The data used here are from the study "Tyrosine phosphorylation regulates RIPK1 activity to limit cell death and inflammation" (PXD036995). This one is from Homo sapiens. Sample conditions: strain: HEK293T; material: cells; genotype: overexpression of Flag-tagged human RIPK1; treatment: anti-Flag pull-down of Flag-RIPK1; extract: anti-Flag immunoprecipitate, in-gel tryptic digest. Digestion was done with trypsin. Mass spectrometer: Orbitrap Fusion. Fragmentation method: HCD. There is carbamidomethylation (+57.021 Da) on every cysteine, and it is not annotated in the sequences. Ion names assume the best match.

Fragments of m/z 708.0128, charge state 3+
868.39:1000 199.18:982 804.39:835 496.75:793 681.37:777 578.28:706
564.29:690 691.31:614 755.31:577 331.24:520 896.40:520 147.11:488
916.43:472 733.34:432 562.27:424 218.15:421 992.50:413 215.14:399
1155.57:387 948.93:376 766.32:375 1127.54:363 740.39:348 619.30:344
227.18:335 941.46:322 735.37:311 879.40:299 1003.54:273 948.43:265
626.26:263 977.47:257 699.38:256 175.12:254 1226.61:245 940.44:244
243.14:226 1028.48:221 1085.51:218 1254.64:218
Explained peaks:
147.11	y(1)
199.18	a(2)
218.15	y(2)
227.18	b(2)
496.75	b(9)^2
562.27	y(5)-64
578.28	b(10)^2
626.26	y(5)
691.31	y(6)-64
755.31	y(6)
804.39	y(7)-64
868.39	y(7)
916.43	y(16)-64^2
948.43	y(16)^2
948.93	y(16)^2 isotope
992.50	b(9)
1254.64	b(11)
Peptide: LLGFHTHADYVLEM[Oxidation]NM[Oxidation]AK
Probability correct: 90%
Modified residues: oxidation on M14 and oxidation on M16 | Error: +6.7 ppm | Cleavages seen: 8 of 17 | Taxon: Homo sapiens | Neutral mass: 2121.017 Da